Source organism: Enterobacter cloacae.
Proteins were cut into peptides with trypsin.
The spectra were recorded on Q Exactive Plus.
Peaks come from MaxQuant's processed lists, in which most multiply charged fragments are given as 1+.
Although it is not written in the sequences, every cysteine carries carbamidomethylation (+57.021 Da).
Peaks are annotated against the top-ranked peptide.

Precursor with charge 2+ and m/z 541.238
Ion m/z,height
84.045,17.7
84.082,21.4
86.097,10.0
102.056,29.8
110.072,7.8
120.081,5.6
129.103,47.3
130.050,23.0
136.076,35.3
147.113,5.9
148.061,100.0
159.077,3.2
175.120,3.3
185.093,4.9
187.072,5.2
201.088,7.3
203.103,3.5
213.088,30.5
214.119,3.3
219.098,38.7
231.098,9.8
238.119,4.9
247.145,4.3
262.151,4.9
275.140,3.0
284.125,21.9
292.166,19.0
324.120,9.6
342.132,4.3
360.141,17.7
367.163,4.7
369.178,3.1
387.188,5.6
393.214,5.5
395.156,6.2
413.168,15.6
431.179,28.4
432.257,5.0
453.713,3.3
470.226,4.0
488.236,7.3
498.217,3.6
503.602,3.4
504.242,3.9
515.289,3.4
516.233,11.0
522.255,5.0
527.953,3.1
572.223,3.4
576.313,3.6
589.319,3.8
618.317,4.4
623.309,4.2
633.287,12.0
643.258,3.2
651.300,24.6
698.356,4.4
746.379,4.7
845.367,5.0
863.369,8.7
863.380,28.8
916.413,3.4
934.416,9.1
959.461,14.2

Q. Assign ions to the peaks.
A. y1+ at 148.061 | y2+ at 219.098 | y4+ at 431.179 | b2+ at 292.166 | b3+ at 393.214 | b4+ at 522.255 | b5+ at 651.300 | b7+ at 863.380 | b8+ at 934.416 | y1-H2O+ at 130.050 | y2-H2O+ at 201.088 | y4-H2O+ at 413.168 | b2-NH3+ at 275.140 | b4-H2O+ at 504.242 | b5-H2O+ at 633.287 | b7-H2O+ at 845.367 | b8-H2O+ at 916.413 | a5+ at 623.309 | DA-CO internal at 159.077 | PD-CO internal at 185.093 | DA internal at 187.072 | TE-CO internal at 203.103 | PD internal at 213.088 | TE internal at 231.098 | PDA internal at 284.125 | EPD-H2O internal at 324.120 | EPD internal at 342.132 | TEE internal at 360.141 | KTEE internal at 488.236 | imm(E-H2O) at 84.045 | imm(K-NH3) at 84.082 | imm(E) at 102.056 | imm(Y) at 136.076

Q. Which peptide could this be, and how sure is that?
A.
* YKTEEPDAE | 0.99

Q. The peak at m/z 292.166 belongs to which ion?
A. Ion b2+ is the peak at m/z 292.166: the first 2 residues (YK), charge 1+.

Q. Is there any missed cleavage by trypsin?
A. It contains 1, located after K2.

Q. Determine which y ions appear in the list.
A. y1, y2 and y4.